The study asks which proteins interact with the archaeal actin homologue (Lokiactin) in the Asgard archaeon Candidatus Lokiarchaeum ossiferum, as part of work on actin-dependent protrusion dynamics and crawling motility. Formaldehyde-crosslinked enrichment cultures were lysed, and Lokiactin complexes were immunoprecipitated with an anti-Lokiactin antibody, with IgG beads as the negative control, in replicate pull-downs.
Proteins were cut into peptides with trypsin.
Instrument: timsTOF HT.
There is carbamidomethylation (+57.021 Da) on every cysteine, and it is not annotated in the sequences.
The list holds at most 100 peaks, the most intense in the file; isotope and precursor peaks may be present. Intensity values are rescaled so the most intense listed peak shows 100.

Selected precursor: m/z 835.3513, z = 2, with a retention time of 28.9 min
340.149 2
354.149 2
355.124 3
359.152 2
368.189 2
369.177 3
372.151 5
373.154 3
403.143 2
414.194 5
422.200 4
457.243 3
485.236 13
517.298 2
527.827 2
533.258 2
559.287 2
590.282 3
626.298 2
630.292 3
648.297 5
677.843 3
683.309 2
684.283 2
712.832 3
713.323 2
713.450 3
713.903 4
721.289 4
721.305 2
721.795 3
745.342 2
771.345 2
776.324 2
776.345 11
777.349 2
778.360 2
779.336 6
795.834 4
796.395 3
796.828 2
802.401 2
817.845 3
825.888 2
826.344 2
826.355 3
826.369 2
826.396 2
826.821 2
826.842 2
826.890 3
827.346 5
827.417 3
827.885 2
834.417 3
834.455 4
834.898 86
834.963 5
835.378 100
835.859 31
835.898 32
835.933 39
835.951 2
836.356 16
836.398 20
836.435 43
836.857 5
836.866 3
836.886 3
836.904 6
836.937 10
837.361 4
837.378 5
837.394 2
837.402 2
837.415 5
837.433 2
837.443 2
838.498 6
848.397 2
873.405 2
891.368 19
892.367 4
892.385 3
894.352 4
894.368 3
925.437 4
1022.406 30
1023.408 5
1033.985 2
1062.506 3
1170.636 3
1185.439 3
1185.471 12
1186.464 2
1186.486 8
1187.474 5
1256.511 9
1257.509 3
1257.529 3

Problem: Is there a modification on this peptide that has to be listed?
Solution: No, nothing to report.

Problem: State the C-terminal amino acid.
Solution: It is lysine (K).

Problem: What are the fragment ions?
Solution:
| m/z | ion |
|---|---|
| 372.15 | internal DGQA |
| 414.19 | b4 |
| 457.24 | a5 |
| 485.24 | b5 |
| 590.28 | y5 |
| 630.29 | b6-H2O |
| 648.30 | b6 |
| 684.28 | y12-NH3++ |
| 721.31 | y13++ |
| 776.35 | y7 |
| 777.35 | y7 iso1 |
| 779.34 | b7 |
| 826.34 | precursor-H2O++ |
| 891.37 | y8 |
| 892.37 | y8 iso1 |
| 894.37 | b8 |
| 1022.41 | y9 |
| 1023.41 | y9 iso1 |
| 1185.47 | y10 |
| 1186.46 | y10 iso1 |
| 1256.51 | y11 |
| 1257.51 | y11 iso1 |

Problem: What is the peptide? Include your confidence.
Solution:
* LDGQAYMDGEEEANK: 0.99

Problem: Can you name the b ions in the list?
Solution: b4, b5, b6, b7 and b8.